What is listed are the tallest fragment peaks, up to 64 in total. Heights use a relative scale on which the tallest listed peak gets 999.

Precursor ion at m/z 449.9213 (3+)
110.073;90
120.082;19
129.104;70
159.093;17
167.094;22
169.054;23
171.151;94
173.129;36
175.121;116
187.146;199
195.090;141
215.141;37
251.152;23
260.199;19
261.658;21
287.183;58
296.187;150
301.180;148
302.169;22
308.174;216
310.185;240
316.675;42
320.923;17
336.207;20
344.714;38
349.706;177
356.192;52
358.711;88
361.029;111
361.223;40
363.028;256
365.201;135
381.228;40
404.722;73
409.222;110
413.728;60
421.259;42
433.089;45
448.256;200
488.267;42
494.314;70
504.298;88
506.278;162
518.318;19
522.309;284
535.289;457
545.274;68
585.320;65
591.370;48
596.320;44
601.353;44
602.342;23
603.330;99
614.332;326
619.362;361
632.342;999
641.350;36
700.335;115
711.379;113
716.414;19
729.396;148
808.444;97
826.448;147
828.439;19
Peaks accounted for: {"110.073": "immonium H", "167.094": "internal GH-CO", "175.121": "y1", "187.146": "a2", "195.090": "internal GH", "215.141": "b2", "251.152": "internal HL", "261.658": "b5++", "301.180": "b6-H2O++", "308.174": "internal LGH", "310.185": "b6++", "316.675": "y6++", "349.706": "b7-H2O++", "356.192": "y7-H2O++", "358.711": "b7++", "361.223": "y3", "365.201": "y7++", "381.228": "a4", "404.722": "y8-H2O++", "409.222": "b4", "413.728": "y8++", "421.259": "internal LGHL", "448.256": "y4", "494.314": "a5", "504.298": "b5-H2O", "522.309": "b5", "535.289": "y5", "591.370": "a6", "601.353": "b6-H2O", "614.332": "y6-H2O", "619.362": "b6", "632.342": "y6", "711.379": "y7-H2O", "716.414": "b7", "729.396": "y7", "808.444": "y8-H2O", "826.448": "y8"}
Sequence: TLGHLPPPSSSVR - confident
Elemental formula: C59H98N18O18; Calculated mass: 1346.7306 Da; Precursor mass error: +8.5 ppm; Intensity explained: 77%; Backbone bonds with an ion: 9 of 12; Precursor neutral mass: 1346.742 Da

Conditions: Taxonomy: Homo sapiens. Fragmentation by HCD.